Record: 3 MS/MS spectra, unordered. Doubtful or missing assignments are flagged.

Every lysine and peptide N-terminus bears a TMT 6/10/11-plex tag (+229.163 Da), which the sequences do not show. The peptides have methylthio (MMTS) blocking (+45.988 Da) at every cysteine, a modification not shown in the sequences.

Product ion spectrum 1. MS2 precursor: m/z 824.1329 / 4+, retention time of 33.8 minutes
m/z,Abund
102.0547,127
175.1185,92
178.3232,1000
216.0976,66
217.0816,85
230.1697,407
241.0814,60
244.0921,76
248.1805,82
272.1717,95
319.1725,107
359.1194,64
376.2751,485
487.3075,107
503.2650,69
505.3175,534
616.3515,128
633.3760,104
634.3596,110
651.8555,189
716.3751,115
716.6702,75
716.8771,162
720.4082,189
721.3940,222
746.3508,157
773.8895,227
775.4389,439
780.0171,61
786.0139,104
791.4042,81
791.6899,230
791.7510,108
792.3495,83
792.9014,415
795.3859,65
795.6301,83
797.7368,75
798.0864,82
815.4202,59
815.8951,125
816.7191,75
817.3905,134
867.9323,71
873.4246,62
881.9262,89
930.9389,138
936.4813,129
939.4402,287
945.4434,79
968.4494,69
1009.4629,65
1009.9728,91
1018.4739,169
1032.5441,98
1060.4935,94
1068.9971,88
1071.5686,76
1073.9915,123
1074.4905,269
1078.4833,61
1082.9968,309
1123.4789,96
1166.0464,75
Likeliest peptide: SGENEAQKEDSEDT[Phospho]GELSESQEK
Confidence: more likely than not
Lower-ranked matches: SGENEAQKEDSEDTGELS[Phospho]ESQEK [less likely]
Positional isomers that this scan does not fully resolve.
Peak annotations (top candidate): {"y1": 376.2751, "y2": 505.3175, "y3": 633.3760, "y4": 720.4082, "y6": 936.4813, "b3": 503.2650, "b5": 746.3508, "b6": 817.3905, "b7": 945.4434, "b8++": 651.8555, "b9++": 716.3751, "b10++": 773.8895, "b12++": 881.9262, "b13++": 939.4402, "y2-H2O": 487.3075, "y3-NH3": 616.3515, "y7-NH3": 1032.5441, "b15-H3PO4++": 1009.4629, "b16-H3PO4++": 1073.9915, "imm. E": 102.0547, "intact tag": 230.1697, "b9++ isotope": 716.8771, "b15-H3PO4++ isotope": 1009.9728, "b16-H3PO4++ isotope": 1074.4905}

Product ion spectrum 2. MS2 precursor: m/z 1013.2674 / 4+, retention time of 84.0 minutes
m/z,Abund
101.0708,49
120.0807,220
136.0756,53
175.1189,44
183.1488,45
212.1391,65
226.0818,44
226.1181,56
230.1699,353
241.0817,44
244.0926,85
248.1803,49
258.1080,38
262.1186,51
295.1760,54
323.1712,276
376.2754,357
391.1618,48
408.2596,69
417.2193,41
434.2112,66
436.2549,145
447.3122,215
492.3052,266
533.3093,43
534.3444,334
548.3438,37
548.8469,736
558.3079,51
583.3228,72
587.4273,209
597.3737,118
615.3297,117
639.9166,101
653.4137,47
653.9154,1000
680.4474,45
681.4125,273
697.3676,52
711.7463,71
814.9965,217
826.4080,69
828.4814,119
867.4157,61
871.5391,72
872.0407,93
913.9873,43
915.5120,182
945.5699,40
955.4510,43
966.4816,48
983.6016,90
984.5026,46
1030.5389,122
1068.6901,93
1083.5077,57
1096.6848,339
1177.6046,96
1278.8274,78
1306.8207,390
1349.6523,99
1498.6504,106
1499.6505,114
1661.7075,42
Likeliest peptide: KPQNGIPLPPQIFNEEQYCGDFDSFFSAK
Confidence: almost certain
Elemental formula: C177[13C]12H280N39[15N]3O52S2; Calculated monoisotopic mass: 4049.0312 Da; Backbone bonds with an ion: 18 of 28
Peak annotations: {"y1": 376.2754, "y2": 447.3122, "y3": 534.3444, "y4": 681.4125, "y5": 828.4814, "y6": 915.5120, "y7": 1030.5389, "y8": 1177.6046, "y10": 1349.6523, "y11": 1498.6504, "y12": 1661.7075, "b1": 587.4273, "b5": 983.6016, "b5++": 492.3052, "b6": 1096.6848, "b6++": 548.8469, "b7++": 597.3737, "b8": 1306.8207, "b8++": 653.9154, "b11++": 814.9965, "b12++": 871.5391, "a6": 1068.6901, "a8": 1278.8274, "internal NE-H2O": 226.0818, "internal PQ": 226.1181, "internal NE": 244.0926, "internal EQ": 258.1080, "internal FN": 262.1186, "internal PPQ": 323.1712, "internal FNE": 391.1618, "internal LPPQ": 436.2549, "internal PLPPQ": 533.3093, "internal PPQIF": 583.3228, "internal PPQIFN": 697.3676, "imm. Q": 101.0708, "imm. F": 120.0807, "imm. Y": 136.0756, "intact tag": 230.1699, "b12++ isotope": 872.0407, "y11 isotope": 1499.6505}

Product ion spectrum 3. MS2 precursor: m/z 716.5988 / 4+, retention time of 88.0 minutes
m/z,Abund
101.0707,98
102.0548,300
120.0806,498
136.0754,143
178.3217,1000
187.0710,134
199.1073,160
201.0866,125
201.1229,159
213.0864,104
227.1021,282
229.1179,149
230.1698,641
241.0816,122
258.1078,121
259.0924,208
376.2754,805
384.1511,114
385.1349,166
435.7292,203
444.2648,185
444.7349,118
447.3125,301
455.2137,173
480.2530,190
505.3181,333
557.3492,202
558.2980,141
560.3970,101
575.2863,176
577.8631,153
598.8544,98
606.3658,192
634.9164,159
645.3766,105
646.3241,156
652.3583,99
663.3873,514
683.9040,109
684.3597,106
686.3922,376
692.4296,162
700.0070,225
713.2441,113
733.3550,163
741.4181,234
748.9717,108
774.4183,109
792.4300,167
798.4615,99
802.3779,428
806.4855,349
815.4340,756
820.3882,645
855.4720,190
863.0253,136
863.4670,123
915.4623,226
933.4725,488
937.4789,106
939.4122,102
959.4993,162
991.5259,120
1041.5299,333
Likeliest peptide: SEEASSLPNGDVAGEAEGAAEGTEK
Confidence: almost certain
Elemental formula: C112[13C]8H193N29[15N]2O49; Calculated monoisotopic mass: 2862.3772 Da; Backbone bonds with an ion: 12 of 24
Peak annotations: {"y1": 376.2754, "y2": 505.3181, "y3": 606.3658, "y4": 663.3873, "y5": 792.4300, "y6": 863.4670, "y8": 991.5259, "b3": 575.2863, "b4": 646.3241, "b5": 733.3550, "b6": 820.3882, "b7": 933.4725, "y4-H2O": 645.3766, "y5-H2O": 774.4183, "b6-H2O": 802.3779, "b7-H2O": 915.4623, "internal AGE": 258.1078, "internal PNGD": 384.1511, "imm. E": 102.0548, "intact tag": 230.1698}

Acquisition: Taxonomy: Mus musculus. Tissue proteins extracted, trypsin digested, TMT 10-plex labeled and pooled; acetyl-lysine immunoaffinity enrichment, then TiO2 phosphopeptide enrichment of flow-through; 2D nanoLC-MS/MS on Dionex UltiMate 3000 with Orbitrap Fusion Lumos, MS2 quantification. Conditions of this sample: strain: C57BL/6J; material: quadriceps muscle; extract: TiO2 phosphopeptide enrichment (acetyl-lysine flow-through); sex: female; mixed groups: young, aged, aged + Corylin, pooled reference. Protein digestion was performed with trypsin. The instrument used was Orbitrap Fusion Lumos.